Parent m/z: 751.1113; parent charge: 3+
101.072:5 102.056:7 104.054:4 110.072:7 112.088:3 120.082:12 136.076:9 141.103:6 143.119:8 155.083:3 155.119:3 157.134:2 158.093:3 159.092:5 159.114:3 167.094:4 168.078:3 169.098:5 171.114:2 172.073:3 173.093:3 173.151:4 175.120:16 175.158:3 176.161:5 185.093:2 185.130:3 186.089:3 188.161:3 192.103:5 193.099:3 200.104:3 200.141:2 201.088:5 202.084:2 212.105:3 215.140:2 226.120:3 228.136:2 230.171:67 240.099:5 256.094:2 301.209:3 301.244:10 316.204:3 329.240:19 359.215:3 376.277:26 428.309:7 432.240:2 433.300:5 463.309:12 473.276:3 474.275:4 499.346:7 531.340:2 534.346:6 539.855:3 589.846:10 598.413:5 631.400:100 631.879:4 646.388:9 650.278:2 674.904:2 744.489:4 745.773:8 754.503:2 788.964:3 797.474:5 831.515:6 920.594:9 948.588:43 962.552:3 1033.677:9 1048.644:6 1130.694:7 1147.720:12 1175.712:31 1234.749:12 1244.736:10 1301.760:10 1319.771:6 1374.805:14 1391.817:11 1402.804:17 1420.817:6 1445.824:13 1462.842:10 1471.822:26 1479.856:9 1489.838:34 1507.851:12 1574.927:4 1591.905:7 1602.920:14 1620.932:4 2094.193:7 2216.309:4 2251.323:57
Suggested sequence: [TMT6plex]-VVAVVGH[Carbamidomethyl]LNSGTSIPASK[TMT6plex]
Assignment confidence: moderate
Next best: none in contention
Peak identities: 376.277 -> y1 | 463.309 -> y2 | 534.346 -> y3 | 631.400 -> y4 | 316.204 -> y4++ | 744.489 -> y5 | 831.515 -> y6 | 329.240 -> b1 | 428.309 -> b2 | 499.346 -> b3 | 598.413 -> b4 | 754.503 -> b6 | 948.588 -> b7 | 531.340 -> b8++ | 1175.712 -> b9 | 631.879 -> b10++ | 1319.771 -> b11 | 1420.817 -> b12 | 1507.851 -> b13 | 1620.932 -> b14 | 1244.736 -> b10-H2O | 1301.760 -> b11-H2O | 1402.804 -> b12-H2O | 1489.838 -> b13-H2O | 1602.920 -> b14-H2O | 301.244 -> a1 | 920.594 -> a7 | 1147.720 -> a9 | 1479.856 -> a13 | 2251.323 -> precursor | 141.103 -> int(PA-CO) | 143.119 -> int(VA-CO) | 169.098 -> int(PA) | 171.114 -> int(VA) | 200.141 -> int(LN-CO) | 202.084 -> int(NS) | 228.136 -> int(LN) | 110.072 -> imm(H) | 230.171 -> intact tag

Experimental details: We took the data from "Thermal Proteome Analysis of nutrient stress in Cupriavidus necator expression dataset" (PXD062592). Species: Cupriavidus necator H16. Recorded for this sample: strain: H16; material: cells. The digestion used trypsin. Recorded on Q Exactive. Fragment peaks have been charge-reduced to 1+ wherever their charge could be determined.